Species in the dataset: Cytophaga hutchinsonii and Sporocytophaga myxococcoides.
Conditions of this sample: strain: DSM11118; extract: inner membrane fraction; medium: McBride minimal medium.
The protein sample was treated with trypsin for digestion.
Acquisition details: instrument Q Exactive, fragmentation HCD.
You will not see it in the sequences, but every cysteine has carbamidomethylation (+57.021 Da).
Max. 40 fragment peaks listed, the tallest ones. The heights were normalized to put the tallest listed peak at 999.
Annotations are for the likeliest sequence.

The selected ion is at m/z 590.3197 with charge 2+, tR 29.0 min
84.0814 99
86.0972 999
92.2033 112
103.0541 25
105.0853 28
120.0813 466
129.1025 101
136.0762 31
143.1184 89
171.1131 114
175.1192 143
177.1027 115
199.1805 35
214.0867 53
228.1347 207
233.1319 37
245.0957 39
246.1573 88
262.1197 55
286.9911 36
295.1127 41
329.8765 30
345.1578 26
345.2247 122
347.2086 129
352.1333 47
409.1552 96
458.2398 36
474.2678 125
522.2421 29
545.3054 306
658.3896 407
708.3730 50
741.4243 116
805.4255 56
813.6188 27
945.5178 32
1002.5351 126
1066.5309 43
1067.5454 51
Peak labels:
175.1192: y1 +R
246.1573: y2 +A
345.2247: y3 +V
474.2678: y4 +E
545.3054: y5 +A
658.3896: y6 +I
805.4255: y7 +M(ox)
1066.5309: y10 +GGF
171.1131: b2 +IG
228.1347: b3 +G
522.2421: b5 +FM(ox)
741.4243: y7-CH4SO
945.5178: y9-CH4SO
1002.5351: y10-CH4SO
458.2398: b5-CH4SO
143.1184: a2
262.1197: int(GGF)
295.1127: int(FM(ox))
352.1333: int(GFM(ox))
409.1552: int(GGFM(ox))
86.0972: L/I immonium
120.0813: F immonium
Peptide: IGGFM(ox)IAEVAR
P(correct): 0.95
Elemental formula: C52H86N14O15S
Mass error: +11.1 ppm
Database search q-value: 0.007
Protein match: Aminopeptidase (yhfE, A0A6N4SMX8)
Species: Cytophaga hutchinsonii
Observed mass: 1178.625 Da
Residues the ladder does not order: none